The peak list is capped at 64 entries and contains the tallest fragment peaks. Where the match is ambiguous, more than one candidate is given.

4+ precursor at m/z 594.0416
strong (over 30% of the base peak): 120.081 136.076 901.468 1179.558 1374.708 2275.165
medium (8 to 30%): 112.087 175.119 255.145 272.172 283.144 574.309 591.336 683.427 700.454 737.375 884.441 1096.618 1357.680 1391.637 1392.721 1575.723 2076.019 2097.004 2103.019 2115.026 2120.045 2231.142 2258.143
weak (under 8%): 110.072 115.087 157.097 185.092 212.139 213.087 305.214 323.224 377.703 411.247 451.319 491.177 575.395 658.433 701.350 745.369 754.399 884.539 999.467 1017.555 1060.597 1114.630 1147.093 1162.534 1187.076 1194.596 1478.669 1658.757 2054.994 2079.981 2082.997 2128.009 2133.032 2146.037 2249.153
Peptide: [TMTpro]-RRT[Phospho]PSPDYDFYYRPR, moderate / [TMTpro]-RRTPS[Phospho]PDYDFYYRPR, very weak
Same sequence; the site is what is uncertain.
From protein: Titin (TTN, Q8WZ42); Protein positions: 32996-33010
Peak annotations for the leading candidate: [(112.087, "immonium R-NH3"), (120.081, "immonium F"), (136.076, "immonium Y"), (157.097, "int. PS-CO"), (175.119, "y1"), (185.092, "int. PS"), (213.087, "int. PD"), (255.145, "y2-NH3"), (272.172, "y2"), (305.214, "cleaved tag"), (377.703, "y5(2+)"), (411.247, "y3-NH3"), (491.177, "int. PDYD"), (574.309, "y4-NH3"), (591.336, "y4"), (700.454, "b3-H3PO4"), (737.375, "y5-NH3"), (754.399, "y5"), (884.441, "y6-NH3"), (884.539, "b5-H3PO4"), (901.468, "y6"), (999.467, "y7-NH3"), (1096.618, "b7-H3PO4"), (1162.534, "y8-NH3"), (1179.558, "y8"), (1187.076, "precursor(2+)"), (1194.596, "b7"), (1374.708, "b9-H3PO4"), (1391.637, "y10"), (1478.669, "y11"), (1575.723, "y12"), (1658.757, "y13-H3PO4")]

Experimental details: Sample species: Homo sapiens. The sample: material: left ventricular myocardium. Cleaved with trypsin. The measurements were made on Q Exactive HF-X. Fragments with a clear isotope pattern were recalculated as singly charged ions.